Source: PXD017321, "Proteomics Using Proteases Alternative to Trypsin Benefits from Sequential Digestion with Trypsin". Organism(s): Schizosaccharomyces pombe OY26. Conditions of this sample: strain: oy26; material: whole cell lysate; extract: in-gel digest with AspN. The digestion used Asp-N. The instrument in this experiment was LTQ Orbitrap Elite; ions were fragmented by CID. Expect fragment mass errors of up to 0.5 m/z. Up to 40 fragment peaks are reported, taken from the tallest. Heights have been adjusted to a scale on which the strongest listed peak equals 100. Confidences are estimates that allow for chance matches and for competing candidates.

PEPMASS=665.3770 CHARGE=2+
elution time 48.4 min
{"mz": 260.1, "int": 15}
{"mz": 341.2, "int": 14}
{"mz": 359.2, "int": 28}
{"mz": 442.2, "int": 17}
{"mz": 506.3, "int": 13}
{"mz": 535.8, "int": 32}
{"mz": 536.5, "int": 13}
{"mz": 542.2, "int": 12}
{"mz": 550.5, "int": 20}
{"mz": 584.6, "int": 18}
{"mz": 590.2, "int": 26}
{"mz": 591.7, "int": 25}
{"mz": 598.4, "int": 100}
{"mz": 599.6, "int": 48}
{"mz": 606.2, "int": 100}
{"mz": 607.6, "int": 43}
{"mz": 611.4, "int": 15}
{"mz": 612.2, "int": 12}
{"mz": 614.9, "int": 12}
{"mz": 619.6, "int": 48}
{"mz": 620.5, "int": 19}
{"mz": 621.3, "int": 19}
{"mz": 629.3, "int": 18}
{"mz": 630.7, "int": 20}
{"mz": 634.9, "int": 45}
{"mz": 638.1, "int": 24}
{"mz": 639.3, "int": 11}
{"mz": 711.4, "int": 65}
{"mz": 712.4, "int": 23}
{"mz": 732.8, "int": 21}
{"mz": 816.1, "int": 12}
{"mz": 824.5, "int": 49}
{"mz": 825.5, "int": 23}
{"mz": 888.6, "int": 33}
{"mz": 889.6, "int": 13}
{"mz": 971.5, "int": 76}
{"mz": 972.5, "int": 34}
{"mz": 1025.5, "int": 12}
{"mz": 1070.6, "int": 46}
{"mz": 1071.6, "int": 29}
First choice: MKVFLIRHGQT
Probability: 99%
Other contenders: none
Modifications: none | Calculated monoisotopic mass: 1328.7387 Da | Share of listed intensity explained: 56% | Bonds covered: 7 of 10 | Species: Schizosaccharomyces pombe
Fragment ions:
260.1 b2
341.2 b3-H2O
359.2 b3
442.2 y4
506.3 b4
535.8 y9^2
598.4 y5
599.6 y5 isotope
711.4 y6
712.4 y6 isotope
824.5 y7
825.5 y7 isotope
888.6 b7
889.6 b7 isotope
971.5 y8
972.5 y8 isotope
1025.5 b8
1070.6 y9
1071.6 y9 isotope